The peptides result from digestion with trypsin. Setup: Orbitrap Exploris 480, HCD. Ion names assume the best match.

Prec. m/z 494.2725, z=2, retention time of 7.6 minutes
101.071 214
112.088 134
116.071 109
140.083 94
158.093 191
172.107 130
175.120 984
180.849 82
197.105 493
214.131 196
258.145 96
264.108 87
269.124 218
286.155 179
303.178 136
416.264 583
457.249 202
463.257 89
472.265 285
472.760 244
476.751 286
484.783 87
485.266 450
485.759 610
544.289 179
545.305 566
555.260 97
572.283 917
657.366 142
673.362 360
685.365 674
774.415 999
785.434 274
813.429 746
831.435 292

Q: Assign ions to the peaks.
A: 175.120 (y1) | 303.178 (y2) | 416.264 (y3) | 545.305 (y4) | 673.362 (y5) | 774.415 (y6) | 214.131 (b2) | 572.283 (b5) | 685.365 (b6) | 813.429 (b7) | 158.093 (y1-NH3) | 286.155 (y2-NH3) | 457.249 (y7-NH3 2+) | 197.105 (b2-NH3) | 555.260 (b5-NH3) | 544.289 (a5) | 657.366 (a6) | 785.434 (a7) | 485.266 (p-H2O 2+) | 485.759 (p-NH3 2+) | 101.071 (Q immonium) | 112.088 (R-NH3 immonium)

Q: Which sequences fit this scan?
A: GRTQEIQR
Confidence: confident
Runners-up: none